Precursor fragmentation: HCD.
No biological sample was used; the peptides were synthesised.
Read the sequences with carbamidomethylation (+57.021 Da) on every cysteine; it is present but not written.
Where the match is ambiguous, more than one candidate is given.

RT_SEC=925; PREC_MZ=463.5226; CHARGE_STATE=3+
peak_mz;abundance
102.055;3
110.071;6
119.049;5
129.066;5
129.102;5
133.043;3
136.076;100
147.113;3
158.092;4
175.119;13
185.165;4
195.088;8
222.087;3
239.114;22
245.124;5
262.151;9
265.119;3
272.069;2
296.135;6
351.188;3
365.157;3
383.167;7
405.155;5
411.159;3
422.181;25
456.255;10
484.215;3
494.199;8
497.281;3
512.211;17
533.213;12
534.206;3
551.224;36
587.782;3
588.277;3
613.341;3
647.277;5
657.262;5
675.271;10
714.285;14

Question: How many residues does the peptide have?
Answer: It contains 11 residues.

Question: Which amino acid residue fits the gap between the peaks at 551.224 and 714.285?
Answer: The peaks are 163.061 apart, matching tyrosine (Y) with residue mass 163.063.

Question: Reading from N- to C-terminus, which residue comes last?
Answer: Residue: arginine (R).

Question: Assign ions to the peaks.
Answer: [(102.055, "immonium E"), (110.071, "immonium H"), (133.043, "immonium C(cam)"), (136.076, "immonium Y"), (158.092, "y1-17"), (175.119, "y1"), (195.088, "int. HG"), (239.114, "b2"), (245.124, "y2-17"), (262.151, "y2"), (296.135, "b3"), (365.157, "b4-18"), (383.167, "b4"), (405.155, "y3-17"), (411.159, "int. HGSE"), (422.181, "y3"), (484.215, "a5"), (494.199, "b5-18"), (512.211, "b5"), (533.213, "y4-18"), (551.224, "y4"), (647.277, "a6"), (657.262, "b6-18"), (675.271, "b6"), (714.285, "y5")]

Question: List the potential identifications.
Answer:
1) THGSEYYECSR, near certain

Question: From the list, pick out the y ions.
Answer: y1, y2, y3, y4 and y5.